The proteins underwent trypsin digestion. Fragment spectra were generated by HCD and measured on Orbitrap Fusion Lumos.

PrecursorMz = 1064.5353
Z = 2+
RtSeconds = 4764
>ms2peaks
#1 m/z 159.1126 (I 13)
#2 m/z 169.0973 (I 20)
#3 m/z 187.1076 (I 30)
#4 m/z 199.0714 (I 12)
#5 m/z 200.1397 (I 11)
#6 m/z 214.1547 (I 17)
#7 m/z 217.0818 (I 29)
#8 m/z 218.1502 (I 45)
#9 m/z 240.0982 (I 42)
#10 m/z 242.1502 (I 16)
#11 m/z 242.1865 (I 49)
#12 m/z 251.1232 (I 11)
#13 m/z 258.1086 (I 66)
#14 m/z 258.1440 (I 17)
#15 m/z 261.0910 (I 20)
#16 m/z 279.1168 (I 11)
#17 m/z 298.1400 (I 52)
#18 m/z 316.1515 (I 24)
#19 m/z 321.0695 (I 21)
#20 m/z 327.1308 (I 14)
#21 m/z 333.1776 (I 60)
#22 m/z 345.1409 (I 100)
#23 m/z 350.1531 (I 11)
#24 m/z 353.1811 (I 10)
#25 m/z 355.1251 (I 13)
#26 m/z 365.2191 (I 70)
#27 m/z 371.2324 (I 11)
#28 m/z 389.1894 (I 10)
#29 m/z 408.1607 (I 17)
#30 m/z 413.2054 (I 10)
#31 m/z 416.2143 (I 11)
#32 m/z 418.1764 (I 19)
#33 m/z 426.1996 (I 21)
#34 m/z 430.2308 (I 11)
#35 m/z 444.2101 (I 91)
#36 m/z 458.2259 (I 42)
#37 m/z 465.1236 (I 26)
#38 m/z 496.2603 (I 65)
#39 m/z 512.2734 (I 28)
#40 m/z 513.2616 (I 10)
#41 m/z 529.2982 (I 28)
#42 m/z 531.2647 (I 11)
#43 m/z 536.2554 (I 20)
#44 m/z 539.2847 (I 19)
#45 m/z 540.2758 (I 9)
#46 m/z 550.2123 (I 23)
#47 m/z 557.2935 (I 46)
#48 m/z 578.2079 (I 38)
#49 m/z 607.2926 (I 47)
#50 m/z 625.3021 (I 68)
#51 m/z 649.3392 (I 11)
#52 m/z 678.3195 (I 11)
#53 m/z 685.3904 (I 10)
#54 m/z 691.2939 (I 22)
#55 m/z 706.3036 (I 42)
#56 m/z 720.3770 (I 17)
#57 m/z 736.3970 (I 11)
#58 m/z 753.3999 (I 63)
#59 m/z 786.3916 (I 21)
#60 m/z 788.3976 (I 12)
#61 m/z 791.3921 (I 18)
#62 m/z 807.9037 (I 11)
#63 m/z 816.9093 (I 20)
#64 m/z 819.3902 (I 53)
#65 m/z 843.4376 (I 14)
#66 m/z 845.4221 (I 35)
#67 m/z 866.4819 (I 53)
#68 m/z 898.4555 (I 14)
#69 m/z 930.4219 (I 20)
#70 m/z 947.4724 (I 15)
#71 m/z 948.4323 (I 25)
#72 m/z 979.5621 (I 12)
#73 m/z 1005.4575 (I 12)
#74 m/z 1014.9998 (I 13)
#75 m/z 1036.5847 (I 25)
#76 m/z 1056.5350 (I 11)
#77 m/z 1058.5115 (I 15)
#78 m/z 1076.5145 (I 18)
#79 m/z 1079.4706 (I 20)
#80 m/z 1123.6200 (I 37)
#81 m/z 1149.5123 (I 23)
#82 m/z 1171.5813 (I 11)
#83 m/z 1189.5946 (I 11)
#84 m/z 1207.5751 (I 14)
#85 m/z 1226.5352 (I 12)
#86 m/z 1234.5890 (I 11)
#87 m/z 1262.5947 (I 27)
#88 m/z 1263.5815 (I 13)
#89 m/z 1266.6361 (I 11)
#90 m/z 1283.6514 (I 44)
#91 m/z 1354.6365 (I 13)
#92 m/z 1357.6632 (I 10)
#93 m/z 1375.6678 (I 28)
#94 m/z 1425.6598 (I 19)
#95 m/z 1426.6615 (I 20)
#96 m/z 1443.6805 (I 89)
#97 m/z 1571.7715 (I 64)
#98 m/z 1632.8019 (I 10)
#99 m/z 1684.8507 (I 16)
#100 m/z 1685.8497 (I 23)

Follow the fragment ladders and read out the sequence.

The neutral mass of the precursor (m/z 1064.5353, 2+) is 2127.056 Da.

y series, read from the C-terminus, beginning at water plus a proton (19.018):
y2 218.1502: +199.1324 = a gap that could be A + K
y3 365.2191: +147.0689 = F
y4 496.2603: +131.0412 = M
y5 625.3021: +129.0418 = E
y6 753.3999: +128.0978 = K
y7 866.4819: +113.0820 = L/I
y8 979.5621: +113.0802 = L/I
y9 1036.5847: +57.0226 = G
y10 1123.6200: +87.0353 = S
y11 1283.6514: +160.0314 = C(+57.02)
y12 1443.6805: +160.0291 = C(+57.02)
y13 1571.7715: +128.0910 = K
y14 1684.8507: +113.0792 = L/I
End of the y ladder to MH+: 443.21 = a gap of unknown composition

Series: b; read from: N-terminus; start: a proton (1.007):
b2 187.1076: +186.1003 = a gap that could be S + V
b3 316.1515: +129.0439 = E
b4 444.2101: +128.0586 = Q
b5 557.2935: +113.0834 = L/I
b6 685.3904: +128.0969 = K
b7 845.4221: +160.0317 = C(+57.02)
b8 1005.4575: +160.0354 = C(+57.02)
b10 1149.5123: +144.0548 = a gap that could be G + S
b11 1262.5947: +113.0824 = L/I
b12 1375.6678: +113.0731 = L/I
b14 1632.8019: +257.1341 = a gap that could be A + W, or E + K, or R + T

Partial sequence: (186.1003 Da)EQLKC[+57.0215]C[+57.0215]SGLLKEMF(199.1324 Da). Leu and Ile weigh the same, so both are written L.

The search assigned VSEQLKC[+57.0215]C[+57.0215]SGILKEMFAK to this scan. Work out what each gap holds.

VS weighs 186.100, for the gap of 186.1003.
AK weighs 199.132, for the gap of 199.1324.
Its calculated mass is 2127.053 Da, and the precursor gives 2127.056.

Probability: 0.99
Assignments: 345.1409 -> internal SEQ | 444.2101 -> b4 | 1443.6805 -> y12 | 365.2191 -> y3 | 625.3021 -> y5 | 258.1086 -> internal EQ | 496.2603 -> y4 | 1571.7715 -> y13 | 753.3999 -> y6 | 866.4819 -> y7 | 298.1400 -> b3-H2O | 242.1865 -> internal LK | 607.2926 -> y5-H2O | 557.2935 -> b5 | 218.1502 -> y2 | 1283.6514 -> y11 | 458.2259 -> internal SEQL | 240.0982 -> internal EQ-H2O | 1123.6200 -> y10 | 845.4221 -> b7 | 187.1076 -> b2 | 217.0818 -> internal SE | 529.2982 -> a5 | 1375.6678 -> b12 | 1262.5947 -> b11 | 465.1236 -> internal C[+57.0215]C[+57.0215]SG | 1036.5847 -> y9 | 316.1515 -> b3 | 1685.8497 -> y14 iso1 | 1149.5123 -> b10 | 786.3916 -> y13^2 | 321.0695 -> internal C[+57.0215]C[+57.0215] | 426.1996 -> b4-H2O | 816.9093 -> b14^2 | 536.2554 -> internal KEMF | 261.0910 -> internal EM | 1426.6615 -> y12-NH3 | 169.0973 -> b2-H2O | 539.2847 -> b5-H2O | 1425.6598 -> y12-H2O | 418.1764 -> internal C[+57.0215]SGI | 408.1607 -> internal EMF | 214.1547 -> internal QL-CO | 258.1440 -> internal KE | 1684.8507 -> y14 | 242.1502 -> internal QL | 898.4555 -> y15-NH3^2 | 327.1308 -> internal SEQ-H2O | 1014.9998 -> y17^2 | 159.1126 -> a2 | 1005.4575 -> b8 | 979.5621 -> y8 | 199.0714 -> internal SE-H2O | 416.2143 -> a4 | 200.1397 -> y2-H2O | 807.9037 -> b14-H2O^2 | 1266.6361 -> y11-NH3 | 350.1531 -> internal MFA | 371.2324 -> internal LKE | 279.1168 -> internal MF | 1234.5890 -> a11 | 251.1232 -> internal MF-CO | 1632.8019 -> b14 | 1357.6632 -> b12-H2O | 685.3904 -> b6